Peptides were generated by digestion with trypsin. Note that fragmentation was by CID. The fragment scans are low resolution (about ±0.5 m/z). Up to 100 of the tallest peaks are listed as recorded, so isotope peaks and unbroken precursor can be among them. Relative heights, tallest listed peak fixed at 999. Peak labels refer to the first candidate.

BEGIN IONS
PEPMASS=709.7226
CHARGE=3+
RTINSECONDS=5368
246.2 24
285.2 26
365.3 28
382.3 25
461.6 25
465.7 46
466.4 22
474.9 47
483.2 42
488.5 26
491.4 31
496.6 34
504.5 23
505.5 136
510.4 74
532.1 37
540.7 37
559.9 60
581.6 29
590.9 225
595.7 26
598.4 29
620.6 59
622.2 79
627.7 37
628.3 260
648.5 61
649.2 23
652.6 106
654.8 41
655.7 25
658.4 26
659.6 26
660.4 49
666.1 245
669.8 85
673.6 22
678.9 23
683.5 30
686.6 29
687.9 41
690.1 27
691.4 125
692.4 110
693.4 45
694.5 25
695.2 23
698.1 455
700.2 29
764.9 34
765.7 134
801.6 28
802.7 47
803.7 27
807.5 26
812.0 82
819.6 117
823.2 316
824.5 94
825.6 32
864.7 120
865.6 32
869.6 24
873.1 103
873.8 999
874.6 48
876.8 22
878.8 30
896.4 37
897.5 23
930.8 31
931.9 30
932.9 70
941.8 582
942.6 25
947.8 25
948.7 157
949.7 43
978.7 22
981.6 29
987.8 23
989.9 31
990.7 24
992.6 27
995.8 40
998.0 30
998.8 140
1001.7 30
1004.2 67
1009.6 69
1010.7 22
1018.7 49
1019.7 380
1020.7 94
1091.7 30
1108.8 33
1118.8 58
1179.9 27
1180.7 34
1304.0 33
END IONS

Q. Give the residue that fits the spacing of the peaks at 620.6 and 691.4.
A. A gap of 70.8 fits alanine (A), residue mass 71.0.

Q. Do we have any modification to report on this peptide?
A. Yes, the following: a heavy SILAC label on K3, a heavy SILAC label on K18 and a heavy SILAC label on K19.

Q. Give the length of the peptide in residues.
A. The peptide is 19 residues long.

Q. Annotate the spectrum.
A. b2 at 246.2, b3 at 382.3, y4 or b9 2+ at 505.5, b5 at 598.4, y5 at 620.6, y17 3+ at 628.3, y12 2+ at 652.6, y18 3+ at 666.1, y6 at 691.4, y14 2+ at 765.7, y7-H2O at 801.6, b15 2+ at 812.0, y7 at 819.6, y15 2+ at 823.2, b7 at 824.5, b7 isotope at 825.6, y16-H2O 2+ at 864.7, y16 2+ at 873.8, y17 2+ at 941.8, y8 at 948.7, y8 isotope at 949.7, y18 2+ at 998.8, b9 at 1009.6, b9 isotope at 1010.7, y9 at 1019.7, y9 isotope at 1020.7, b10 at 1108.8, y10 at 1118.8, b11 at 1179.9

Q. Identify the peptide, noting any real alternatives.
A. MNK(+8.01)TDLINAVAEQADLTK(+8.01)K(+8.01) 0.99

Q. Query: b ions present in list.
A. b2, b3, b5, b7, b9, b10, b11 and b15.

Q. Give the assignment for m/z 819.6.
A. m/z 819.6 corresponds to y7, i.e. the last 7 residues (QADLTKK), charge 1+.

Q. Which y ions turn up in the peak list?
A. y5, y6, y7, y8, y9, y10, y12, y14, y15, y16, y17 and y18.

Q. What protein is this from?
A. DNA-binding protein HU (hup, Q99U17), residues 1 to 19.